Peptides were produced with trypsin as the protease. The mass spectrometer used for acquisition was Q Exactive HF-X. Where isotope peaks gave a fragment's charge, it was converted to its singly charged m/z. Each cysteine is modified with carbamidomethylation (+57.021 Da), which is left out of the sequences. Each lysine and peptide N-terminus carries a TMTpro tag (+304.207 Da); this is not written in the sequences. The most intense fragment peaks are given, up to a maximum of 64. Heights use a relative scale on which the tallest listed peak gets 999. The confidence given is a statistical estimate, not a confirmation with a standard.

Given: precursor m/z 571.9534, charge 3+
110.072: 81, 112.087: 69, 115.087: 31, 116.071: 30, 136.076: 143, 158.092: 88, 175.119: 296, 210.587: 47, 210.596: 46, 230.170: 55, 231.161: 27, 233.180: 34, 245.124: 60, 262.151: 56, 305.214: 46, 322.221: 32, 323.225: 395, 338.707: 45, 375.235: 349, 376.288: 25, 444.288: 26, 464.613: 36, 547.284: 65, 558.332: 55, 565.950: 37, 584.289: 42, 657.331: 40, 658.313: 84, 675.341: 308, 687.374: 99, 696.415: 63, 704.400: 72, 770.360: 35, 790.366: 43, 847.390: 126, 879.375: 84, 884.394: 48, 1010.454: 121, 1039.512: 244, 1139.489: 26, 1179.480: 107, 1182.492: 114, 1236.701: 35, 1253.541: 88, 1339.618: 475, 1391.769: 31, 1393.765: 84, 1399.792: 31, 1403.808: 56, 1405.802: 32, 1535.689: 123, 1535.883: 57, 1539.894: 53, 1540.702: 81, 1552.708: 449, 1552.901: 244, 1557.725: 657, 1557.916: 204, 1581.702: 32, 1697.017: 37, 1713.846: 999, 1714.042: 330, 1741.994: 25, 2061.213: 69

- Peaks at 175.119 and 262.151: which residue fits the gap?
  The peaks are 87.032 apart, matching serine (S) with residue mass 87.032.

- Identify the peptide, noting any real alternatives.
  1) RNEYGDQGDISR (almost certain, 99%)

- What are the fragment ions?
  175.119 (y1) | 262.151 (y2) | 375.235 (y3) | 547.284 (y5) | 675.341 (y6) | 790.366 (y7) | 847.390 (y8) | 1010.454 (y9) | 1139.489 (y10) | 1253.541 (y11) | 231.161 (b1(2+)) | 704.400 (b3) | 1039.512 (b6) | 584.289 (b7(2+)) | 1339.618 (b9) | 158.092 (y1-17) | 245.124 (y2-17) | 657.331 (y6-18) | 658.313 (y6-17) | 558.332 (b2-17) | 687.374 (b3-17) | 565.950 (prec-18(3+)) | 1713.846 (prec) | 112.087 (Imm-R-17) | 136.076 (Imm-Y) | 305.214 (tag ion)